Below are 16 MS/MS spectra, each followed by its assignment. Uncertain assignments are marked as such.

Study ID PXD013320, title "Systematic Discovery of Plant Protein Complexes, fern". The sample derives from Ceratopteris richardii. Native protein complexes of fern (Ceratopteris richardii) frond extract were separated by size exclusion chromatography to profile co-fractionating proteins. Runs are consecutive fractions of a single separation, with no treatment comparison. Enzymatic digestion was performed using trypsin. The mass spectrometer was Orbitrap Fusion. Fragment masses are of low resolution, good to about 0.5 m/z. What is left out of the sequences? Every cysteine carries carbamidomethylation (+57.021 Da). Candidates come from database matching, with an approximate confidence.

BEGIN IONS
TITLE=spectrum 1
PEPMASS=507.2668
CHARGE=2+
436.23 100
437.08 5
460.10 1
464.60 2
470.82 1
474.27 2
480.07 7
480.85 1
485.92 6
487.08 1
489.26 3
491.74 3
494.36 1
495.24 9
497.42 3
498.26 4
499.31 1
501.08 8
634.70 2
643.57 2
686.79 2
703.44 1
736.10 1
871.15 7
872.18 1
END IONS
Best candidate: AAPANEELAK
Estimated confidence: tentative, 40%
Observed mass: 1012.519 Da
Interpreted peaks: y8²⁺ 436.23 | p-H2O²⁺ 498.26 | y8 871.15 | y8+i 872.18

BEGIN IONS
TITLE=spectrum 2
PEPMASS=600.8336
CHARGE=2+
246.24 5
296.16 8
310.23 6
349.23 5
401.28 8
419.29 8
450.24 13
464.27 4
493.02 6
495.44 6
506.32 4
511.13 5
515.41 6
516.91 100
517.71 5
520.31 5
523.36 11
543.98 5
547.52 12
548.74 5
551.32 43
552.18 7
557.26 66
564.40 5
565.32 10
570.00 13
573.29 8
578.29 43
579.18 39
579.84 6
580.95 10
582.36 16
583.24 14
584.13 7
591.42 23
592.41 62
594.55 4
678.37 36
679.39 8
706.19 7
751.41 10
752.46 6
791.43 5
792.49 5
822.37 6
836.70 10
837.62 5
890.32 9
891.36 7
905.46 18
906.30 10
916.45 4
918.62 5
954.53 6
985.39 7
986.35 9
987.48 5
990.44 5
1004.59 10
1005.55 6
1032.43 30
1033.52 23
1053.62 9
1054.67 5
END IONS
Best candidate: VPVNIIDTSSR
Estimated confidence: firm, 99%
Chemical formula: C51H89N15O18
Backbone bonds with an ion: 8 of 10
Source protein: Mitochondrial Rho GTPase (KP509_32G015700, A0A8T2QSP8)
Observed mass: 1199.653 Da
Stretches of unproven order: S9-R11
Interpreted peaks: b3 296.16 | y3 349.23 | y4 450.24 | b5-NH3 506.32 | b5 523.36 | y10²⁺ 551.32 | y5 565.32 | y6 678.37 | y6+i 679.39 | b7 751.41 | y7 791.43 | y8 905.46 | y8+i 906.30 | y9 1004.59 | y9+i 1005.55

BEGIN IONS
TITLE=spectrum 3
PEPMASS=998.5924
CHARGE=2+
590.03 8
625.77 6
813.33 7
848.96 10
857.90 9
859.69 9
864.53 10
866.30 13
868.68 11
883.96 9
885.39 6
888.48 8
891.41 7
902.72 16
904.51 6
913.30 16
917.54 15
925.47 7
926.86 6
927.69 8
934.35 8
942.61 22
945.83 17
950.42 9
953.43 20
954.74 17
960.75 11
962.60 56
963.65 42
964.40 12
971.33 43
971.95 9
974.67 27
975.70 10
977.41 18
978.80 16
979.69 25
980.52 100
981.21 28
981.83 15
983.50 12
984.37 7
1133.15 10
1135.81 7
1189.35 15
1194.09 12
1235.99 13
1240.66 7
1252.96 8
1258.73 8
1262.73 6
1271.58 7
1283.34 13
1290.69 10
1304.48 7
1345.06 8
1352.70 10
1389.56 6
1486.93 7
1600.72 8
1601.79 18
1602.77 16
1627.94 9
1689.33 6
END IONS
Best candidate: no peptide assigned
Observed mass: 1995.170 Da

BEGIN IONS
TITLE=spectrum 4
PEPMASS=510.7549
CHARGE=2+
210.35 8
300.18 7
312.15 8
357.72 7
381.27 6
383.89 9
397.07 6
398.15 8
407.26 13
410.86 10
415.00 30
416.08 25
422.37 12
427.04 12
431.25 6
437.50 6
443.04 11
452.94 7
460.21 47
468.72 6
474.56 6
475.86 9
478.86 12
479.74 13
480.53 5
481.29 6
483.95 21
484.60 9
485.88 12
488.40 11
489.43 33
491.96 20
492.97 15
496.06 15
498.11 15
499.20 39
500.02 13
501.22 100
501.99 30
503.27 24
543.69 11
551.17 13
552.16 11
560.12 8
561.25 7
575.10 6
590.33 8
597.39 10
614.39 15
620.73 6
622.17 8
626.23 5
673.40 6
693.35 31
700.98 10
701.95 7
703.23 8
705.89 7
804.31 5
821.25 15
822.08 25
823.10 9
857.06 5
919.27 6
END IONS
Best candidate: TPEAAATMTK
Estimated confidence: good, 90%
Chemical formula: C42H73N11O16S
Backbone bonds with an ion: 5 of 9
Source protein: tyrosine--tRNA ligase (KP509_30G066700, A0A8T2R4B9)
Observed mass: 1019.495 Da
Stretches of unproven order: A6-K10
Interpreted peaks: a3 300.18 | b4-H2O 381.27 | y9²⁺ 460.21 | y5 551.17 | y6 622.17 | y7 693.35 | y8-H2O 804.31 | y8 822.08 | y8+i 823.10 | y9 919.27

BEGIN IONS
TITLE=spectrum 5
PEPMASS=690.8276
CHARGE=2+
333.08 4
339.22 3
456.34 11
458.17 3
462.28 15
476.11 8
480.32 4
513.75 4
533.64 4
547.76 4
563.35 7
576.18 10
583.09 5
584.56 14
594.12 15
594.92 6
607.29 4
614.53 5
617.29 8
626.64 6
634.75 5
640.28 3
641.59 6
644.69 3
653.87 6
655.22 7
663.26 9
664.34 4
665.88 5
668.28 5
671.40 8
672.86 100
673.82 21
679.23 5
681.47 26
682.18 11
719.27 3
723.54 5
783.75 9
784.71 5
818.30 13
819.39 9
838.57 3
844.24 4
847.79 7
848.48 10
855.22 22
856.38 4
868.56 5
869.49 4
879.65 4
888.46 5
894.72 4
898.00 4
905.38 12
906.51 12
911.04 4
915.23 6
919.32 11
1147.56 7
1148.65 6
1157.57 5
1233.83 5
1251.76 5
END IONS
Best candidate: unassigned
Observed mass: 1379.641 Da

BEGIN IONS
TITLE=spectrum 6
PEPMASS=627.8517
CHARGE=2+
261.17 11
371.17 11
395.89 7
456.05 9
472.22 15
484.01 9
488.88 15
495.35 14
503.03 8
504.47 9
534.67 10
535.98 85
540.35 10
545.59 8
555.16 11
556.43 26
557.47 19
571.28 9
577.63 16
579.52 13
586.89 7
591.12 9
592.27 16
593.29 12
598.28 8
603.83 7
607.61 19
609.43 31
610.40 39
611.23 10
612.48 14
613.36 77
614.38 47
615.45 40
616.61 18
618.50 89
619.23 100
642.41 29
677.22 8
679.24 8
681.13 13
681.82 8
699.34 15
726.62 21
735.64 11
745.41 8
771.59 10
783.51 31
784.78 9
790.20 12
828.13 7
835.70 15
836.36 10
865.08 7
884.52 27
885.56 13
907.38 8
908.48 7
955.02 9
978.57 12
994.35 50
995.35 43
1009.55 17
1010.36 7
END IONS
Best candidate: ALWTGLGPNVAR
Estimated confidence: good, 95%
Chemical formula: C57H91N17O15
Backbone bonds with an ion: 6 of 11
Source protein: Mitochondrial uncoupling protein 1 (KP509_25G017500, A0A8T2RN21)
Observed mass: 1253.689 Da
Stretches of unproven order: A1-L2, G5-L6, P8-V10, A11-R12
Interpreted peaks: b3 371.17 | b4 472.22 | y10²⁺ 535.98 | y5 556.43 | y6 613.36 | p-H2O²⁺ 619.23 | b6 642.41 | b7 699.34 | y8 783.51 | y9 884.52 | y9+i 885.56 | b10 1009.55 | b10+i 1010.36

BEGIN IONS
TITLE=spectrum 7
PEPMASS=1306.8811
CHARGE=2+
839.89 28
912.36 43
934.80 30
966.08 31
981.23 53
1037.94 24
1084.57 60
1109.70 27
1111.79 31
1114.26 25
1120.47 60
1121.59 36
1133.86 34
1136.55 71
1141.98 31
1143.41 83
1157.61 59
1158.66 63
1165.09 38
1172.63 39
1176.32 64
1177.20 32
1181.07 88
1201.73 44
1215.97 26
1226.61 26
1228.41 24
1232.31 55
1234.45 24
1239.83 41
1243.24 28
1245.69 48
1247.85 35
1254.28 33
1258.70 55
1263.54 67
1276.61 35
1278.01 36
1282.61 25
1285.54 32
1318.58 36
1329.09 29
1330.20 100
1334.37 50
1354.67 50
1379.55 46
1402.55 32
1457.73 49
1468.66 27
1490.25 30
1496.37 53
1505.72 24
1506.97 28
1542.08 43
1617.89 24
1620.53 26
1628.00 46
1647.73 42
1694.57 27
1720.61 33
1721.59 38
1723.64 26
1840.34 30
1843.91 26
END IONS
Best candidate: unidentified
Observed mass: 2611.748 Da

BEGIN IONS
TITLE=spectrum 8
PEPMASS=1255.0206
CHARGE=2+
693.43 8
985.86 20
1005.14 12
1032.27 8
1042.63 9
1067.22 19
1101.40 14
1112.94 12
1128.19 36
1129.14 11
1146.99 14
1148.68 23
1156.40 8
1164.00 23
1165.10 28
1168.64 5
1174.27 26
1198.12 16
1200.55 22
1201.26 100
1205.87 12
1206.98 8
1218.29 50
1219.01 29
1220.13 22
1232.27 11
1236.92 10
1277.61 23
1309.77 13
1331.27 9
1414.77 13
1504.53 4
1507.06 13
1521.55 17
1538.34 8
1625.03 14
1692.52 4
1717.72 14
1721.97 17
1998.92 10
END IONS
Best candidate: no peptide assigned
Observed mass: 2508.027 Da

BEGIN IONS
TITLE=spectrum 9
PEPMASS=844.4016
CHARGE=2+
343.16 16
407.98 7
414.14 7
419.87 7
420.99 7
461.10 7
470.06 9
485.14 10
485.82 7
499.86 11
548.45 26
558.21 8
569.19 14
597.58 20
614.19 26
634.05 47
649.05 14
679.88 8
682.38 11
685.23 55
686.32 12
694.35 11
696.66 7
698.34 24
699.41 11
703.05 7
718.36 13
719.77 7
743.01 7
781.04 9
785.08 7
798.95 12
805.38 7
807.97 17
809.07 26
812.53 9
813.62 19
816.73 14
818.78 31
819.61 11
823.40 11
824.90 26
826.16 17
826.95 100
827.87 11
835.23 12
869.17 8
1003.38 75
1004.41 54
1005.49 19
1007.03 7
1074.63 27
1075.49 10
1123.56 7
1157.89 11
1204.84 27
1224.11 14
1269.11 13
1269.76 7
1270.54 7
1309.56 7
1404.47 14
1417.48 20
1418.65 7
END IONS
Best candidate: no reliable match
Observed mass: 1686.789 Da

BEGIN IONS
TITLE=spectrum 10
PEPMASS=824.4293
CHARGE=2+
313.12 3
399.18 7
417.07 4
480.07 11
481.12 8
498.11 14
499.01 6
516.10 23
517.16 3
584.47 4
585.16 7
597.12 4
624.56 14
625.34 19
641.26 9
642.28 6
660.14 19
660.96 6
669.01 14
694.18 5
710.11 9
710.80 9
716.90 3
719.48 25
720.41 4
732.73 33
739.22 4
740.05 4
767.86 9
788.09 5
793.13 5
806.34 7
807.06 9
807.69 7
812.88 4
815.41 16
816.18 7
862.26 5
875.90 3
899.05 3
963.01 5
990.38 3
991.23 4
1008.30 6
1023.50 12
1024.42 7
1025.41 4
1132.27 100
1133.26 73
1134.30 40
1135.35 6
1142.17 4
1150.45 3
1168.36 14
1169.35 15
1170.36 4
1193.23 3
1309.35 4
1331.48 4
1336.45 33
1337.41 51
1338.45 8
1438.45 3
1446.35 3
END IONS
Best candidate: unassigned
Observed mass: 1646.844 Da

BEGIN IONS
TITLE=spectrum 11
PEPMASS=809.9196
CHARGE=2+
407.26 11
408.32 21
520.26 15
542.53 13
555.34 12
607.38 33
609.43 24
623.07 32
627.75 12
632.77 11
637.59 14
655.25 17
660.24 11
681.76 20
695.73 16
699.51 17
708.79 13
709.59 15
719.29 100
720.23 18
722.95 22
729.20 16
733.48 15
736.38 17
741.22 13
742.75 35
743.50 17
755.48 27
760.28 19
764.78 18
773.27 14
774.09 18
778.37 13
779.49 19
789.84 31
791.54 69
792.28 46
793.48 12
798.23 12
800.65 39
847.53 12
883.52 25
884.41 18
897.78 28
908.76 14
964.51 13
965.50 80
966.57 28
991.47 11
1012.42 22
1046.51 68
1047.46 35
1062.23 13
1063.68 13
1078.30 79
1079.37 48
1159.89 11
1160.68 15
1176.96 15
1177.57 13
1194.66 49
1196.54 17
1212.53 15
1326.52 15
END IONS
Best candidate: ISATSIYFESLPYK
Estimated confidence: good, 85%
Chemical formula: C77H115N15O23
Backbone bonds with an ion: 4 of 13
Observed mass: 1617.825 Da
Stretches of unproven order: I1-I6, Y7-E9, P12-K14
Interpreted peaks: y3 407.26 | y4 520.26 | b6-H2O 555.34 | y5 607.38 | y6 or b7 736.38 | p-H2O²⁺ 800.65 | y7 or b8 883.52 | b9 1012.42 | y8 1046.51 | y8+i 1047.46 | b11-H2O 1194.66 | b11 1212.53

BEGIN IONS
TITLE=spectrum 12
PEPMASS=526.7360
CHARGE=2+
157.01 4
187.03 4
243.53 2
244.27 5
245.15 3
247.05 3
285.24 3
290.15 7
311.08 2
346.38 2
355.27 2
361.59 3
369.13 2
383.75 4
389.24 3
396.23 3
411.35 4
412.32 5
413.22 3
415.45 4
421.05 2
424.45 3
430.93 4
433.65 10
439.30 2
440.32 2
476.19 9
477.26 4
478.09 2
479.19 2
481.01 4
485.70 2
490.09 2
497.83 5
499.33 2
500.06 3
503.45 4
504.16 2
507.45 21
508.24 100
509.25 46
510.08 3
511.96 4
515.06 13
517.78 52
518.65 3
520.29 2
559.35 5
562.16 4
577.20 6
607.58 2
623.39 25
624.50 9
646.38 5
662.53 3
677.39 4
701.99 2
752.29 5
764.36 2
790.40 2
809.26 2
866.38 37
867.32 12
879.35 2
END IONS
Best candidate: unassigned
Observed mass: 1051.457 Da

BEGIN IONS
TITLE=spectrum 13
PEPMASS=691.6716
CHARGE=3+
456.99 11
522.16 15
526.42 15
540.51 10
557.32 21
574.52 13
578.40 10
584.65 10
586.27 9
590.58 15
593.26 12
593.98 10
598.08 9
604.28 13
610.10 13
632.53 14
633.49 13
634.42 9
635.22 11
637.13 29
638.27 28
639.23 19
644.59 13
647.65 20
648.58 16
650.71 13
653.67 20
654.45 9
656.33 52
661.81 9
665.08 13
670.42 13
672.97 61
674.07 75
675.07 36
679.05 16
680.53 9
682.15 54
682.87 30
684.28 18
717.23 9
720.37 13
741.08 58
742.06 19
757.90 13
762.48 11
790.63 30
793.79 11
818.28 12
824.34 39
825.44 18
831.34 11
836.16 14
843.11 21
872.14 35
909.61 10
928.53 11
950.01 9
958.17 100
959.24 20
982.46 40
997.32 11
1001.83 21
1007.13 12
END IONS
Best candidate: ASGDYVIVISHNPDNNTTR
Estimated confidence: good, 85%
Chemical formula: C87H137N27O32
Backbone bonds with an ion: 9 of 18
Source protein: 60S ribosomal protein L8 (KP509_01G015000, A0A8T2VAR0)
Observed mass: 2071.993 Da
Stretches of unproven order: G3-D4, V8-I9, S10-P13, D14-T18
Interpreted peaks: y10²⁺ 578.40 | b6 593.26 | y12²⁺ 684.28 | y6 720.37 | y13²⁺ 741.08 | y14²⁺ 790.63 | y15²⁺ 872.14 | b18²⁺ 950.01 | y17²⁺ 958.17 | y18²⁺ 1001.83

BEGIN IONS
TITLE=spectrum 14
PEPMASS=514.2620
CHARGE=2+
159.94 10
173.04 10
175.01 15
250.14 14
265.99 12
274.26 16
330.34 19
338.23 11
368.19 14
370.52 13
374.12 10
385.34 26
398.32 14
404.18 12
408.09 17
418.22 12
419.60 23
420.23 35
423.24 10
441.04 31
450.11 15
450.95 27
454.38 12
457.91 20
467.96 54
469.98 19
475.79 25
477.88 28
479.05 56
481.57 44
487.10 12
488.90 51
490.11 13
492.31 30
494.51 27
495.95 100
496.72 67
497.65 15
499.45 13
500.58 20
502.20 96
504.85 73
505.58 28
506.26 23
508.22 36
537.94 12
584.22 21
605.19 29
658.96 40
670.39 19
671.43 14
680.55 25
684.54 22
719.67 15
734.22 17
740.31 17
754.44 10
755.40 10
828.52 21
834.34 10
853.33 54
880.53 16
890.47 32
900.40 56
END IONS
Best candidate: no peptide assigned
Observed mass: 1026.509 Da

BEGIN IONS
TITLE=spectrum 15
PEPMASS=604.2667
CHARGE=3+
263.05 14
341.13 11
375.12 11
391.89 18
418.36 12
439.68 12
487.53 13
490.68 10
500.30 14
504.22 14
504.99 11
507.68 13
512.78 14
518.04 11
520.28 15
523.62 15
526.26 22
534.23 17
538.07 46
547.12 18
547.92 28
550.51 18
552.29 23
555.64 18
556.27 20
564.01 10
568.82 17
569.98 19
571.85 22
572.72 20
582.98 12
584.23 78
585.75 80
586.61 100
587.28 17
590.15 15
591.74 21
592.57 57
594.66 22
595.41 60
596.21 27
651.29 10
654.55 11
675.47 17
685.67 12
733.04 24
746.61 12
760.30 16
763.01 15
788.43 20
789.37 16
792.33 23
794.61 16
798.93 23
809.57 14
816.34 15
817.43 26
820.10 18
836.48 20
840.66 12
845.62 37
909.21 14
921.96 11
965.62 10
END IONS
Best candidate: no reliable match
Observed mass: 1809.778 Da

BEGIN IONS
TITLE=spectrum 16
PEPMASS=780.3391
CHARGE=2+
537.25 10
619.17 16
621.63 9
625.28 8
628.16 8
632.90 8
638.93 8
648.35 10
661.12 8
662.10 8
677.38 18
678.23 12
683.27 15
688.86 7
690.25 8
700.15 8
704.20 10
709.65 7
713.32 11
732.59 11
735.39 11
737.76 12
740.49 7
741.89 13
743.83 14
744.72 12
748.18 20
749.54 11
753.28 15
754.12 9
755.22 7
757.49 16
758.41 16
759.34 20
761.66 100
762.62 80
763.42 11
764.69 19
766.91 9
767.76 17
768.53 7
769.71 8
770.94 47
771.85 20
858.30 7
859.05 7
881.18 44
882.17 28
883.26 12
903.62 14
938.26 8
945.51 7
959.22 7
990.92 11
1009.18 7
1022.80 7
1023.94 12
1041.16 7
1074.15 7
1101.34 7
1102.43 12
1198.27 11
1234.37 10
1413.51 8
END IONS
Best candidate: M[Oxidation]NTSTGAPPDYFDK
Estimated confidence: speculative, 30%
Observed mass: 1558.664 Da
Interpreted peaks: b7-H2O 661.12 | b8-H2O 758.41 | b8-NH3 759.34 | p-H2O²⁺ 770.94 | y7 881.18 | y7+i 882.17 | b13 1413.51